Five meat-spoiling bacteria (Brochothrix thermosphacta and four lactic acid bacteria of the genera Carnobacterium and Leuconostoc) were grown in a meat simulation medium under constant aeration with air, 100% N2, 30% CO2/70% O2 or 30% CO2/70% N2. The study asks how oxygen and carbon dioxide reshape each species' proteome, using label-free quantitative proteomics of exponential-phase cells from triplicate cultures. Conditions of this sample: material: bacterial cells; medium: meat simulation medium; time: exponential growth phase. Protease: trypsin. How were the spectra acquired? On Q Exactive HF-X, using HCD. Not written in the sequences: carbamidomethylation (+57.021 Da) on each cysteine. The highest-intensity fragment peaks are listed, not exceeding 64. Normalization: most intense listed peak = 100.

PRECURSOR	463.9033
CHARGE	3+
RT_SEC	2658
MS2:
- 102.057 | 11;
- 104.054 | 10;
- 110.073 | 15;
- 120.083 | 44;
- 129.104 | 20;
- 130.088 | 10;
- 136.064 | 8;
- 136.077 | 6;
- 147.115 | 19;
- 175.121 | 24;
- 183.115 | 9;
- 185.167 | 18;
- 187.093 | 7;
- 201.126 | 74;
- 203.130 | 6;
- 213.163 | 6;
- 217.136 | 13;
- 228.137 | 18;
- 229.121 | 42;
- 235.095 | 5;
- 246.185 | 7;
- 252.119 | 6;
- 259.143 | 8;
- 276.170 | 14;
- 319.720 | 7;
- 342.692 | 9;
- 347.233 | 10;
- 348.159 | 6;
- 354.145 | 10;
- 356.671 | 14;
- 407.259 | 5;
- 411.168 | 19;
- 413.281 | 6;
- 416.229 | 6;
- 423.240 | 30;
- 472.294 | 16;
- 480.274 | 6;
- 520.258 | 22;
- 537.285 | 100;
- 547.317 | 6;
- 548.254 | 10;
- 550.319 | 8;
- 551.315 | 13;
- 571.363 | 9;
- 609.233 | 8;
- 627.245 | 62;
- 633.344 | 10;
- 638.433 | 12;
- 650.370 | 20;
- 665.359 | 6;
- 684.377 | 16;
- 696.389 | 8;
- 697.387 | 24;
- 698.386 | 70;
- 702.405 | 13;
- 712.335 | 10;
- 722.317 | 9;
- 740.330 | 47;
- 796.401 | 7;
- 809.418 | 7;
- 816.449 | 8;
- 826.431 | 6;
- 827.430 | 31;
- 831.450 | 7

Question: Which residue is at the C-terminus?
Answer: Arginine [R].

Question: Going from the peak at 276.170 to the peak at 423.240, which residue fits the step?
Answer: The gap equals 147.070 and corresponds to phenylalanine (F), which has a residue mass of 147.068.

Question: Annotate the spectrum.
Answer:
ion	m/z
imm. E	102.057
imm. H	110.073
imm. F	120.083
y1	175.121
internal-DI-CO	201.126
internal-LN	228.137
internal-DI	229.121
y2-NH3	259.143
y2	276.170
b3	354.145
b4	411.168
y3	423.240
y4-NH3	520.258
y4	537.285
b6-H2O	609.233
b6	627.245
y5-NH3	633.344
y5	650.370
a7	712.335
b7-H2O	722.317
b7	740.330

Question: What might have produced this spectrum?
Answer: {"SEHGTDILNFTR": "firm, 99%"}

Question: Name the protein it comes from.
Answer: Alpha/beta hydrolase (RAK27_06910, A0AAW9JP28, Carnobacterium maltaromaticum), residues 61 to 72.